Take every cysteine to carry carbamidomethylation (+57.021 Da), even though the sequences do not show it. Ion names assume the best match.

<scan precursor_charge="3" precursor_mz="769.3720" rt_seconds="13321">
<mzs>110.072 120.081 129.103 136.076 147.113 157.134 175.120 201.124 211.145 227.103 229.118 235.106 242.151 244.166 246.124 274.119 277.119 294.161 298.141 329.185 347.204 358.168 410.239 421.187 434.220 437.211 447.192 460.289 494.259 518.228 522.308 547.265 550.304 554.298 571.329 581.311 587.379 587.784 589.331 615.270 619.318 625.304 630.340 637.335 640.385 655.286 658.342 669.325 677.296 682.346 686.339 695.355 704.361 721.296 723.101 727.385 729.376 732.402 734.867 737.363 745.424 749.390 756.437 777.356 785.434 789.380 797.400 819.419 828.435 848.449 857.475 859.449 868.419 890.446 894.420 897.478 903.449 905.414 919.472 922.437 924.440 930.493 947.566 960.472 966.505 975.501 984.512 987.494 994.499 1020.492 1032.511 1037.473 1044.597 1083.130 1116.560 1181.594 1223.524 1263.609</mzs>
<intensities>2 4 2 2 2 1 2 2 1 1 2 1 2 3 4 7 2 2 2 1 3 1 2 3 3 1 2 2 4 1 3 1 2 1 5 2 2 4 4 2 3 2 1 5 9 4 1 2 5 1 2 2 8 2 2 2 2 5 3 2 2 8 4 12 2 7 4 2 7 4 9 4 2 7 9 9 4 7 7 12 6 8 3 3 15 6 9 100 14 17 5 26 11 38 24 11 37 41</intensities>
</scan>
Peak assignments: y1 = 175.120 | y3 = 347.204 | y4 = 460.289 | y5 = 589.331 | y6 = 704.361 | y7 = 922.437 | y8 = 1037.473 | y10 = 1223.524 | b4 = 437.211 | b5 = 550.304 | b6 = 637.335 | b8 = 897.478 | b9 = 984.512 | y5-H2O = 571.329 | y6-H2O = 686.339 | y7-NH3 = 905.414 | b6-H2O = 619.318 | b7-H2O = 732.402 | b9-H2O = 966.505 | a5 = 522.308 | Imm-H = 110.072 | Imm-F = 120.081
Proposed sequence: AVEHLSLFSVGEDW(+31.99)DEIATR (confidence 90%)
Modifications: dioxidation on W14
Elemental formula: C101H152N26O36
Precursor mass error: +3.4 ppm
Share of listed intensity explained: 26%
Cleavages seen: 13 of 19
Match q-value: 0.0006
Order taken from the database: A1-H4, L7-F8, G11-E12, A18-T19

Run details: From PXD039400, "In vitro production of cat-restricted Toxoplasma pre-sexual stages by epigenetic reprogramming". The study covers Homo sapiens and Toxoplasma gondii RH. The study tests whether the transcription factors AP2XII-1 and AP2XI-2 repress merozoite genes in Toxoplasma tachyzoites. Human fibroblasts were infected with an RH strain in which both factors carry auxin-inducible degrons. The cells were treated with indole-3-acetic acid for 24, 32 or 48 h or mock-treated, and whole-proteome changes were measured in three biological replicates per condition. Recorded for this sample: strain: RH AP2XII-1 mAID / AP2XI-2 mAID; material: infected human foreskin fibroblast cells; genotype: AP2XII-1 and AP2XI-2 conditional double knockdown (auxin-inducible degron); treatment: indole-3-acetic acid (AP2 depletion); time: 48 h; medium: DMEM with 10% fetal bovine serum. The proteins had been digested by trypsin. Recorded on Q Exactive HF.